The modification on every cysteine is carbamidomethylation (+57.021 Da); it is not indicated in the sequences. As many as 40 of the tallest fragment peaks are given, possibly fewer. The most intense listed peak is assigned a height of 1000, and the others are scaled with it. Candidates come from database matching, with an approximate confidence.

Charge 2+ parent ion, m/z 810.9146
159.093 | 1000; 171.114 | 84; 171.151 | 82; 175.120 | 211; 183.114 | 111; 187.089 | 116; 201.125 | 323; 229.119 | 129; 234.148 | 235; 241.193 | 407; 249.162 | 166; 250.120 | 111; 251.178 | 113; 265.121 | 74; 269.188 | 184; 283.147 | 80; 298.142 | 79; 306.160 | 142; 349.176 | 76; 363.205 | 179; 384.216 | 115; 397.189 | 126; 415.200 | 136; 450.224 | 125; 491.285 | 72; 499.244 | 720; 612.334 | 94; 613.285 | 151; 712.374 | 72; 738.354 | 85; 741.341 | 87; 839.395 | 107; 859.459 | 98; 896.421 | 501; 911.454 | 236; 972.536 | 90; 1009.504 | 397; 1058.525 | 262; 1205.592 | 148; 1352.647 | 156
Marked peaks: int LG 171.114; int IS-H2O 183.114; int IS 201.125; int LD 229.119; y2 234.148; a2 241.193; b2-H2O 251.178; b2 269.188; b3 384.216; y5 491.285; b4 499.244; b5 612.334; y7 738.354; y8 839.395; y9 896.421; y10 1009.504; y13 1352.647
Peptide call: (+42.01)-ILDDILGTCSSGISK 0.85; something else 0.15
PTMs: acetylation on the N-terminus
Elemental formula: C68H117N17O26S
Mass error: +4.3 ppm
Cleavages seen: 9 of 14
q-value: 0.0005
Neutral mass: 1619.815 Da
Order taken from the database: I1-L2, C9-S10, S11-I13, S14-K15

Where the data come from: Material from Bombyx mori was analysed. Recorded for this sample: material: whole animal; time: egg, freshly laid (white); stage: egg. Digestion was done with trypsin. These are HCD spectra acquired on Orbitrap Exploris 480.